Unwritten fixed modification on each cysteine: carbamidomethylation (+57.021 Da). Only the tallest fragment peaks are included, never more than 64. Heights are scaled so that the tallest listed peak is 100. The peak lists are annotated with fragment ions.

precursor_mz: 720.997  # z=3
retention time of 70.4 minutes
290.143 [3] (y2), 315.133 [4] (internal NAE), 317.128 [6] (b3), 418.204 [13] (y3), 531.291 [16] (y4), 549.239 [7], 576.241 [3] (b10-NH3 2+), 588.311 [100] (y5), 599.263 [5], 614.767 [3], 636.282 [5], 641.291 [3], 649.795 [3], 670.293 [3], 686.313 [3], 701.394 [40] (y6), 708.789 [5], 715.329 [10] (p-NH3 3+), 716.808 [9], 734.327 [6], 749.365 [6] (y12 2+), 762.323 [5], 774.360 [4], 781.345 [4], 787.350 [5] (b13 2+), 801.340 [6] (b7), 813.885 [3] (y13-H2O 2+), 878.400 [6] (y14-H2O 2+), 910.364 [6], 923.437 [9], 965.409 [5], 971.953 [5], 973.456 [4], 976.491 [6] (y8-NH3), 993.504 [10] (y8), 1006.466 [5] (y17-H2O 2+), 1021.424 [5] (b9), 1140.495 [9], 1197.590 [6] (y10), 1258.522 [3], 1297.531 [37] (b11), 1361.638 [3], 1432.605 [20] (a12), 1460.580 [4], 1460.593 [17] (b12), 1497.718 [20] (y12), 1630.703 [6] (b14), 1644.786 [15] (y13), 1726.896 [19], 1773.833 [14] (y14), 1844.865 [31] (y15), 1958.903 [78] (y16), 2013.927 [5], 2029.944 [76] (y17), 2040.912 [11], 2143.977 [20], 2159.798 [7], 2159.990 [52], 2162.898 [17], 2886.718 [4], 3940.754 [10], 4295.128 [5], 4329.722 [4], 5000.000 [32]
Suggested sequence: MANAEFHYGFEYLGIQDR - 50%; MANAEFHYGFEYLGLQDR - 50%
These differ only by I and L, which have the same mass.
Observed mass: 2159.969 Da

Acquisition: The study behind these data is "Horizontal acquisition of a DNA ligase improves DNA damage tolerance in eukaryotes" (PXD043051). Organism: Adineta vaga. Sample details: material: whole animal soluble protein extract. The digest was prepared with trypsin. Source instrument: timsTOF Pro.